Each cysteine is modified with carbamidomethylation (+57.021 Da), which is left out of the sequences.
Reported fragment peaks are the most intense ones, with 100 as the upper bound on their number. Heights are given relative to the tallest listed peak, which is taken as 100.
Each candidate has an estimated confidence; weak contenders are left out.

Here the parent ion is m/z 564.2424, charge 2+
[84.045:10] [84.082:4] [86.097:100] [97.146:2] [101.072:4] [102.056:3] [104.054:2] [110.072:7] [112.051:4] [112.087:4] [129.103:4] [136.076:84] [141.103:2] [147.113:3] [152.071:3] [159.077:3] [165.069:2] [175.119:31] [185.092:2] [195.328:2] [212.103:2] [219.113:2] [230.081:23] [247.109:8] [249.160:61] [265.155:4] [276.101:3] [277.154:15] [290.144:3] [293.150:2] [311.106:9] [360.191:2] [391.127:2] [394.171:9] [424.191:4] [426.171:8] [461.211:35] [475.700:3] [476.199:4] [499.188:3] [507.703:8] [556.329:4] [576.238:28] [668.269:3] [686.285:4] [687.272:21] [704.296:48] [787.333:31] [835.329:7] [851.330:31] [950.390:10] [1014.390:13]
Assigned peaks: y1 +R 175.119; y2 +D 290.144; y4 +GN 461.211; y5 +D 576.238; y6 +Q 704.296; y7 +M[Oxidation] 851.330; y7²⁺ 426.171; y8 +Y 1014.390; y8²⁺ 507.703; b2 +IY 277.154; b3 +M[Oxidation] 424.191; y6-H2O 686.285; y6-NH3 687.272; y7-CH4SO 787.333; y7-CH4SO²⁺ 394.171; y8-CH4SO 950.390; y8-CH4SO²⁺ 475.700; y8-NH3²⁺ 499.188; b3-CH4SO 360.191; a2 249.160; internal-M[Oxidation]Q 276.101; internal-YM[Oxidation] 311.106; internal-M[Oxidation]QD 391.127; immonium Q-NH3 84.045; immonium L/I 86.097; immonium Q 101.072; immonium M 104.054; immonium R-NH3 112.087; immonium Y 136.076
Best candidate: IYM[Oxidation]QDGNDR - secure
PTMs: oxidation on M3 | Elemental formula: C45H70N14O18S | Calculated monoisotopic mass: 1126.4713 Da | Backbone bonds with an ion: 7 of 8 | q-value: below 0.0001

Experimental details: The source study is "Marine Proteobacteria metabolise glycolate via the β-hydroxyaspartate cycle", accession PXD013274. In terms of species, the sample is from Paracoccus denitrificans PD1222. Sample conditions: strain: PD1222; material: cells; time: mid-exponential phase; extract: SDS lysate, tryptic peptides (SP3). The digestion used trypsin. The data come from Q Exactive.